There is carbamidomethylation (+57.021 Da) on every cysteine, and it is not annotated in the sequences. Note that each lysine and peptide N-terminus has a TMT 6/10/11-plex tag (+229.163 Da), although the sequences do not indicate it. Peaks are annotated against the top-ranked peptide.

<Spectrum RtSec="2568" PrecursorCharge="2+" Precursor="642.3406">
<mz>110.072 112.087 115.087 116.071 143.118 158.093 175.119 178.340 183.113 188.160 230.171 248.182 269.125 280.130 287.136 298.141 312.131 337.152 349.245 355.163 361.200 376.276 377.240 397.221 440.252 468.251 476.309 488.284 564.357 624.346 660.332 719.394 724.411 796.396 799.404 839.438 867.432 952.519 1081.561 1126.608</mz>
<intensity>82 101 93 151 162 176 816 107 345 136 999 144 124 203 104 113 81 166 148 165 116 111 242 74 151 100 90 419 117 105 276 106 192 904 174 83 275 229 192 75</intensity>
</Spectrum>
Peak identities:
- 112.087: R-NH3 immonium
- 158.093: y1-NH3+
- 175.119: y1+
- 230.171: cleaved tag
- 287.136: y2-NH3+
- 488.284: y4+
- 796.396: b4+
- 839.438: a5+
- 867.432: b5+
Sequence: SYCRALER, good
PTMs: only the fixed ones
Calculated mass: 1282.6655 Da
Error: +0.9 ppm
Explained intensity: 46%
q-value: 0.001
From protein: Placenta growth factor (PGF, P49763)
Protein positions: 50-57
Neutral mass: 1282.667 Da
Order not fixed by the main ion series: S1-R4, L6-E7

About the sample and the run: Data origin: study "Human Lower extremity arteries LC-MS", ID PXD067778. In terms of species, the sample is from Homo sapiens. Sample conditions: material: lower extremity artery. The protein sample was treated with trypsin for digestion. Acquisition: HCD on TripleTOF 5600.